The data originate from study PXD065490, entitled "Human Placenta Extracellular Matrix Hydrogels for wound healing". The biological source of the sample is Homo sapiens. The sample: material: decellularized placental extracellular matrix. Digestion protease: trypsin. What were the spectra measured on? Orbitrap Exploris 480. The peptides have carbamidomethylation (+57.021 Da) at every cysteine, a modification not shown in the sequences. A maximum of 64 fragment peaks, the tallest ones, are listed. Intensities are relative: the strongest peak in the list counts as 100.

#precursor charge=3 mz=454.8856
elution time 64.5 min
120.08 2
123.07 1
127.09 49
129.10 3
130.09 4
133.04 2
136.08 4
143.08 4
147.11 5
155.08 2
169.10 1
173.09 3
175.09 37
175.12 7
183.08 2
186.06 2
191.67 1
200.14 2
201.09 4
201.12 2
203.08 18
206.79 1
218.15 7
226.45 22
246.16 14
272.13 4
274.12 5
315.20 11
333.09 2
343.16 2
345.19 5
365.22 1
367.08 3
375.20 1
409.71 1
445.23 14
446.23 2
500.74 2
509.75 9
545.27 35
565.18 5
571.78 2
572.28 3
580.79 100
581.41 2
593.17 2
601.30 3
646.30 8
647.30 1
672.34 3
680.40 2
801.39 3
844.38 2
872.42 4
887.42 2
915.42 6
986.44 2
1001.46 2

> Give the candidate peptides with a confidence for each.
AMAAEAEASREAR - very high

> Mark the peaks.
- int(AA), 143.08
- int(AE-CO), 173.09
- a2, 175.09
- y1, 175.12
- int(AE-H2O), 183.08
- int(AE), 201.09
- b2, 203.08
- y2, 246.16
- int(AAE), 272.13
- b3, 274.12
- int(AAEA), 343.16
- y6++, 345.19
- y3, 375.20
- y7++, 409.71
- y8++, 445.23
- y9-H2O++, 500.74
- y9++, 509.75
- y10++, 545.27
- y11-H2O++, 571.78
- y11-H2O++ iso1, 572.28
- y11++, 580.79
- y5-NH3, 601.30
- y12++, 646.30
- y6-NH3, 672.34
- y7-NH3, 801.39
- y8-NH3, 872.42
- y9-NH3, 1001.46

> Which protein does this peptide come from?
Stomatin (STOM, P27105), residues 206 to 218.

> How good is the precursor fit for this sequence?
The m/z calculates to 454.8859, so the error is -0.6 ppm.

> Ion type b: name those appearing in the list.
b2 and b3.